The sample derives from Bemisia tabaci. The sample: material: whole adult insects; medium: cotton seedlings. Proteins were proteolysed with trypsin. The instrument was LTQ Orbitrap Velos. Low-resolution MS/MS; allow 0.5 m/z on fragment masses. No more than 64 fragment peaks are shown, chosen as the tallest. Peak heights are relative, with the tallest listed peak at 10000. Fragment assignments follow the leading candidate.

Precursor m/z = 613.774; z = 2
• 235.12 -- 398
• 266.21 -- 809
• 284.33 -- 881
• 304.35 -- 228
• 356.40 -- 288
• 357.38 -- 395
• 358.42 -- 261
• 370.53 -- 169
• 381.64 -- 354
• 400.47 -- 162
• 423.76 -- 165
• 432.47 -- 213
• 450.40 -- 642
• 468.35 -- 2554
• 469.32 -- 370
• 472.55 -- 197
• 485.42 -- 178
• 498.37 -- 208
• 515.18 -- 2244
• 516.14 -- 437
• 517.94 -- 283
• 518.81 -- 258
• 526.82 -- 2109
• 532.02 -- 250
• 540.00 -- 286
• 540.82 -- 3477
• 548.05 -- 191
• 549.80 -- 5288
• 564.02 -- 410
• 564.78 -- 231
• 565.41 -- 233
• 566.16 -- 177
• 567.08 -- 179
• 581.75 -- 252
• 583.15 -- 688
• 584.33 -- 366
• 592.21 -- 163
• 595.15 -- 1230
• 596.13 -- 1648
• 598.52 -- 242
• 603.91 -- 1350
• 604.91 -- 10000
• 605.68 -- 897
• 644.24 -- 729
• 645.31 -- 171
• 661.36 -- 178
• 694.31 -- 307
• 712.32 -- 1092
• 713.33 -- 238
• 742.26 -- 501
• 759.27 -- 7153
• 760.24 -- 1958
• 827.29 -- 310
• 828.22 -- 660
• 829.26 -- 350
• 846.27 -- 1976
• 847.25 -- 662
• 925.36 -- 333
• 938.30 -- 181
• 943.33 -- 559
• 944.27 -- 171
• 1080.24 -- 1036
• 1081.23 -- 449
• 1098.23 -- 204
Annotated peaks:
284.33 → y2
468.35 → y4
712.32 → y6
827.29 → y7
515.18 → b4
644.24 → b5
759.27 → b6
846.27 → b7
943.33 → b8
540.82 → b9²⁺
266.21 → y2-H2O
694.31 → y6-H2O
526.82 → y9-H2O²⁺
742.26 → b6-NH3
828.22 → b7-H2O
925.36 → b8-H2O
604.91 → precursor-H2O²⁺
469.32 → y4 iso1
516.14 → b4 iso1
645.31 → b5 iso1
713.33 → y6 iso1
760.24 → b6 iso1
847.25 → b7 iso1
944.27 → b8 iso1
Call: RNEDEDSPHK 0.99
Elemental formula: C48H75N17O21
Calculated monoisotopic mass: 1225.5323 Da
Intensity explained: 66%
Bond coverage: 7 of 9
Taxon: Bemisia tabaci
Order not shown by the fragments: R1-E3